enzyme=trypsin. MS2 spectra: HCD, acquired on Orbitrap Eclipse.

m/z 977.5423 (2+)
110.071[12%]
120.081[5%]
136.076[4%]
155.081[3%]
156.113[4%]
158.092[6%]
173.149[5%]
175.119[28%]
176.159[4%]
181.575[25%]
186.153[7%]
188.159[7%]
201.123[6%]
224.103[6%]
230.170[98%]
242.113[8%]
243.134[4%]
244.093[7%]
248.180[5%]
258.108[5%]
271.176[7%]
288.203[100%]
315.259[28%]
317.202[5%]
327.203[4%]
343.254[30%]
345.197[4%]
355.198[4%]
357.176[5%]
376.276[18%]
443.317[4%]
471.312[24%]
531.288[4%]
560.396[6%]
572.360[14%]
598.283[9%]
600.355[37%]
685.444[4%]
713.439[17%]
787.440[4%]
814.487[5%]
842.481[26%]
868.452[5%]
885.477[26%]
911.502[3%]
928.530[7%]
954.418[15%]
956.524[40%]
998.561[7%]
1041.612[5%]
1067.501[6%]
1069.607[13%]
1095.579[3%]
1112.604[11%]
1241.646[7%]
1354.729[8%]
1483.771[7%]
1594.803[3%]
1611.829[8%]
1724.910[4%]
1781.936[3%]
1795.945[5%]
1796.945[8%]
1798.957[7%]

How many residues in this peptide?
It contains 16 residues.

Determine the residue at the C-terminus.
R, that is, arginine.

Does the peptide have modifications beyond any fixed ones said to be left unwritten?
Yes, the peptide carries a TMT 6/10/11-plex tag on the N-terminus.

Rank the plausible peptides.
#1 [+229.1629]-IQELENLPGSLAGDLR | 99%

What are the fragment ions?
  155.081 internal PG
  158.092 y1-NH3
  175.119 y1
  201.123 internal SL
  224.103 internal PGS-H2O
  230.170 cleaved tag
  242.113 internal PGS
  243.134 internal EL
  244.093 internal EN
  258.108 internal QE
  271.176 y2-NH3
  288.203 y2
  315.259 a1
  343.254 b1
  355.198 internal LPGS
  357.176 internal LEN
  443.317 a2
  471.312 b2
  531.288 y5
  572.360 a3
  600.355 b3
  685.444 a4
  713.439 b4
  814.487 a5
  842.481 b5
  868.452 y9-NH3
  885.477 y9
  928.530 a6
  956.524 b6
  998.561 y10
  1041.612 a7
  1069.607 b7
  1095.579 y11-NH3
  1112.604 y11
  1241.646 y12
  1354.729 y13
  1483.771 y14
  1594.803 y15-NH3
  1611.829 y15

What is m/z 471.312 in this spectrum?
That's b2 at m/z 471.312, in other words the first 2 residues (IQ), charge 1+.

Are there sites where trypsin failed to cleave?
The peptide contains none.